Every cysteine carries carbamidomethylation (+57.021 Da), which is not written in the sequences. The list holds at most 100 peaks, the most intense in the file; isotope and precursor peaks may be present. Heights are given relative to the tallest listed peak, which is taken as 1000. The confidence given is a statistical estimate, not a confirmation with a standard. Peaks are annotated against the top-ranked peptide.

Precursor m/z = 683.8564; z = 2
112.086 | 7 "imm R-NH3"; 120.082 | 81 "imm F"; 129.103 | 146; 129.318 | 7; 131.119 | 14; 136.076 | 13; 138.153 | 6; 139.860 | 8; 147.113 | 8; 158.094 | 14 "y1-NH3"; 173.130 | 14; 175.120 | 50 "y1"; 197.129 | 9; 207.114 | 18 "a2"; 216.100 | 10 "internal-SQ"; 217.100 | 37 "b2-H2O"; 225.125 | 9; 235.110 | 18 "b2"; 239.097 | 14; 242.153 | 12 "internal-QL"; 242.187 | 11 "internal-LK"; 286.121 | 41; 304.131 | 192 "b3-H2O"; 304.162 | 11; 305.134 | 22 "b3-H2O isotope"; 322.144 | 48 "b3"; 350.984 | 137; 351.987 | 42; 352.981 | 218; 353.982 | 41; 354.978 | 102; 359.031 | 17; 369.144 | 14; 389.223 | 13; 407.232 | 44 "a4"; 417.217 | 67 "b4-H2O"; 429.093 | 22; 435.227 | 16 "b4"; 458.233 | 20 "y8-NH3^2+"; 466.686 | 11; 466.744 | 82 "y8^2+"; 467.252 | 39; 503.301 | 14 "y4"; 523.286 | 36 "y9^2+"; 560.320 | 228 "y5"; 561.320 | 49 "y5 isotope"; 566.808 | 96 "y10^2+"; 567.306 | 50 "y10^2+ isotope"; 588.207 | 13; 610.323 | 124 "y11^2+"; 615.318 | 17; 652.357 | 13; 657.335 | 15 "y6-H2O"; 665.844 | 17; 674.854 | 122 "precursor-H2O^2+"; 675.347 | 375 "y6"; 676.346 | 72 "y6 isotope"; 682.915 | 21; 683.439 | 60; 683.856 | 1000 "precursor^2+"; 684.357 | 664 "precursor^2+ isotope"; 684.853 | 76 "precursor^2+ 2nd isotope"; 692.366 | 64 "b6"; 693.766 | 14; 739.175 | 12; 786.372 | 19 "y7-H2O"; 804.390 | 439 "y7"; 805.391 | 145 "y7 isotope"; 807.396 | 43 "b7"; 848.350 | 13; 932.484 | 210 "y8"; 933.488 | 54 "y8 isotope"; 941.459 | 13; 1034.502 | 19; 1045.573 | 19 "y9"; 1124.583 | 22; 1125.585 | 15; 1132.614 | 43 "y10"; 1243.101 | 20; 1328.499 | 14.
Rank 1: FSSLKEN[+0.9840]GSQLR, probability 0.99
PTMs: deamidation on N7; Formula: C58H95N17O21; Backbone bonds with an ion: 9 of 11; Protein's organism: Homo sapiens; Precursor neutral mass: 1365.698 Da; Order not fixed by the main ion series: S9-L11

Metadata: Organism of origin: Homo sapiens. Precursor fragmentation: HCD.